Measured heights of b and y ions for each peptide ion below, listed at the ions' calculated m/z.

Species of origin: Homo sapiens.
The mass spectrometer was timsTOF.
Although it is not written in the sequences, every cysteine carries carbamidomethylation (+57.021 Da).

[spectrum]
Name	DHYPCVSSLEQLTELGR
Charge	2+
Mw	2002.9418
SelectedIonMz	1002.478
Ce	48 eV
mass/charge | Relative intensity | Annotation
--- | --- | ---
416.156 | 999 | b3
673.240 | 544 | b5
859.340 | 128 | b7
945.500 | 83 | y8
1058.584 | 570 | y9
1232.648 | 577 | y11

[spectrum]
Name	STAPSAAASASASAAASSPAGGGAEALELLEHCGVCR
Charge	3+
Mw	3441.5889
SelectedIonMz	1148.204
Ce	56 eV
mass/charge | Relative intensity | Annotation
--- | --- | ---
444.209 | 552 | b5
515.246 | 683 | b6
586.283 | 666 | b7
651.270 | 193 | y5
657.320 | 430 | b8
693.337 | 824 | y11++
744.352 | 491 | b9
788.329 | 482 | y6
815.389 | 342 | b10
902.421 | 675 | b11
914.427 | 535 | y17++
998.472 | 762 | y19++
1030.456 | 193 | y8
1041.988 | 508 | y20++
1085.504 | 692 | y21++
1121.023 | 447 | y22++
1156.542 | 622 | y23++
1192.060 | 579 | y24++
1235.576 | 561 | y25++
1271.095 | 999 | y26++
1273.602 | 333 | b16
1314.611 | 508 | y27++
1350.129 | 596 | y28++
1385.666 | 421 | y11
1393.645 | 833 | y29++
1429.164 | 614 | y30++
1456.703 | 272 | y12
1500.201 | 859 | y32++

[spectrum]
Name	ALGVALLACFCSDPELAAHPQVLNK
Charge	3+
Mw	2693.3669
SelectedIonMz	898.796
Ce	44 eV
mass/charge | Relative intensity | Annotation
--- | --- | ---
242.150 | 467 | b3
261.156 | 587 | y2
341.218 | 271 | b4
374.240 | 201 | y3
412.255 | 618 | b5
525.340 | 391 | b6
601.367 | 105 | y5
638.424 | 351 | b7
658.870 | 999 | y12++
698.420 | 783 | y6
709.461 | 256 | b8
835.478 | 447 | y7
839.914 | 748 | y15++
869.491 | 110 | b9
906.516 | 261 | y8
913.449 | 377 | y16++
977.553 | 286 | y9
993.464 | 402 | y17++
1028.983 | 346 | y18++
1085.525 | 683 | y19++
1090.637 | 356 | y10
1111.540 | 146 | b21++
1142.067 | 507 | y20++
1177.585 | 306 | y21++
1255.630 | 402 | y23++
1316.732 | 110 | y12
1431.759 | 221 | y13
1518.791 | 367 | y14

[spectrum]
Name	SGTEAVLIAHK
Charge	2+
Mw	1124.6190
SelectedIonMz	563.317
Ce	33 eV
mass/charge | Relative intensity | Annotation
--- | --- | ---
284.172 | 584 | y2
355.209 | 988 | y3
468.293 | 314 | y4
545.257 | 977 | b6
581.377 | 999 | y5
680.445 | 730 | y6
751.482 | 808 | y7
771.425 | 595 | b8
880.525 | 954 | y8
1038.594 | 775 | y10

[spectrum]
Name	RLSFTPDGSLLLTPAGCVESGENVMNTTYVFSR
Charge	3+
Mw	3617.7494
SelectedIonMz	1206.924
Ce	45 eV
mass/charge | Relative intensity | Annotation
--- | --- | ---
409.214 | 413 | b7++
409.219 | 519 | y3
508.288 | 493 | y4
594.325 | 493 | b11++
609.303 | 60 | y10++
650.867 | 486 | b12++
671.351 | 253 | y5
701.390 | 393 | b13++
772.399 | 300 | y6
817.420 | 426 | b7
893.961 | 853 | b17++
961.474 | 220 | b9
987.489 | 353 | y8
996.943 | 460 | y17++
1051.533 | 573 | b20++
1074.558 | 320 | b10
1109.499 | 453 | y20++
1118.530 | 260 | y9
1187.642 | 326 | b11
1201.586 | 719 | b23++
1217.598 | 999 | y10
1251.121 | 513 | b24++
1316.641 | 60 | b25++
1401.774 | 393 | b13

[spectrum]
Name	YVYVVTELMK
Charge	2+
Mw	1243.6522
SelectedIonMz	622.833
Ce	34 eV
mass/charge | Relative intensity | Annotation
--- | --- | ---
263.139 | 615 | b2
391.237 | 669 | y3
520.280 | 423 | y4
621.328 | 200 | y5
720.396 | 999 | y6
819.464 | 776 | y7
982.528 | 661 | y8
1081.596 | 69 | y9

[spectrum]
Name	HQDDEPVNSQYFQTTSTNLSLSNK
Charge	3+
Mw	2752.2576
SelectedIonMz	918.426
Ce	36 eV
mass/charge | Relative intensity | Annotation
--- | --- | ---
261.156 | 325 | y2
313.114 | 257 | b5++
331.198 | 314 | y6++
348.188 | 274 | y3
381.152 | 434 | b3
411.175 | 999 | b7++
461.272 | 559 | y4
468.196 | 400 | b8++
496.179 | 245 | b4
532.783 | 657 | y10++
548.304 | 177 | y5
625.221 | 913 | b5
657.273 | 668 | b11++
661.388 | 228 | y6
720.870 | 371 | y13++
775.431 | 297 | y7
794.837 | 325 | b13++
802.402 | 422 | y14++
821.342 | 782 | b7
845.361 | 365 | b14++
876.479 | 462 | y8
895.884 | 485 | b15++
935.385 | 160 | b8
963.511 | 531 | y9
1064.558 | 291 | y10
1103.488 | 285 | b19++
1147.004 | 251 | b20++
1150.476 | 303 | b10
1165.606 | 320 | y11
1313.539 | 251 | b11
1460.608 | 417 | b12

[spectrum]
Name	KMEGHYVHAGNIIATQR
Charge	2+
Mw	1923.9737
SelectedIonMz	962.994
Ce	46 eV
mass/charge | Relative intensity | Annotation
--- | --- | ---
475.262 | 539 | y4
583.266 | 100 | b5
746.329 | 370 | b6
845.397 | 999 | b7
872.495 | 609 | y8
943.532 | 120 | y9
1080.591 | 420 | y10
1342.723 | 370 | y12

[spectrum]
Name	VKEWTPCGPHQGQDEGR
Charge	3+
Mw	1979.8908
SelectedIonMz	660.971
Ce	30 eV
mass/charge | Relative intensity | Annotation
--- | --- | ---
361.183 | 465 | y3
512.234 | 999 | y9++
543.293 | 310 | b4
644.340 | 740 | b5
661.290 | 629 | y6
669.286 | 77 | y12++
719.810 | 629 | y13++
789.349 | 198 | y7
812.850 | 612 | y14++
877.371 | 904 | y15++
941.418 | 689 | y16++
1023.460 | 181 | y9

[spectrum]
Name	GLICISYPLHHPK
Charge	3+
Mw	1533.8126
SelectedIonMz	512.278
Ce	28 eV
mass/charge | Relative intensity | Annotation
--- | --- | ---
244.166 | 919 | y2
381.224 | 636 | y3
444.228 | 656 | b4
489.761 | 555 | y8++
518.283 | 666 | y4
546.303 | 898 | y9++
626.319 | 838 | y10++
631.367 | 726 | y5
646.334 | 293 | b11++
682.861 | 999 | y11++
728.420 | 444 | y6
891.484 | 777 | y7
978.516 | 706 | y8
1091.600 | 666 | y9

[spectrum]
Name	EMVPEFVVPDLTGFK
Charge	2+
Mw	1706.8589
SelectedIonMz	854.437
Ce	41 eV
mass/charge | Relative intensity | Annotation
--- | --- | ---
261.090 | 742 | b2
360.159 | 405 | b3
452.250 | 446 | y4
565.334 | 661 | y5
733.323 | 257 | b6
777.414 | 999 | y7
832.391 | 432 | b7
876.483 | 371 | y8
931.459 | 331 | b8
975.551 | 317 | y9
1122.619 | 142 | y10
1251.662 | 61 | y11
1348.715 | 607 | y12
1447.783 | 81 | y13

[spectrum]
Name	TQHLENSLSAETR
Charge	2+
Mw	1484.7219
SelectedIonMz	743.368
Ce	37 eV
mass/charge | Relative intensity | Annotation
--- | --- | ---
276.167 | 999 | y2
367.172 | 746 | b3
476.246 | 619 | y4
480.257 | 591 | b4
609.299 | 886 | b5
676.362 | 324 | y6
723.342 | 605 | b6
763.394 | 844 | y7
877.437 | 676 | y8
923.458 | 605 | b8
1006.480 | 605 | y9
1119.564 | 183 | y10

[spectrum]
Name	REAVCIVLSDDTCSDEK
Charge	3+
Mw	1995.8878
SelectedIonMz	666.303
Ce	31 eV
mass/charge | Relative intensity | Annotation
--- | --- | ---
286.151 | 162 | b2
308.647 | 145 | b5++
357.188 | 327 | b3
414.723 | 288 | b7++
456.257 | 297 | b4
471.266 | 487 | b8++
478.214 | 126 | y4
514.781 | 403 | b9++
528.693 | 266 | y9++
585.235 | 243 | y10++
616.287 | 999 | b5
634.769 | 168 | y11++
638.245 | 106 | y5
729.371 | 744 | b6
739.293 | 235 | y6
828.440 | 313 | b7
854.320 | 140 | y7
941.524 | 73 | b8
969.347 | 39 | y8
1028.556 | 98 | b9
1056.379 | 213 | y9
1169.463 | 145 | y10
1268.531 | 176 | y11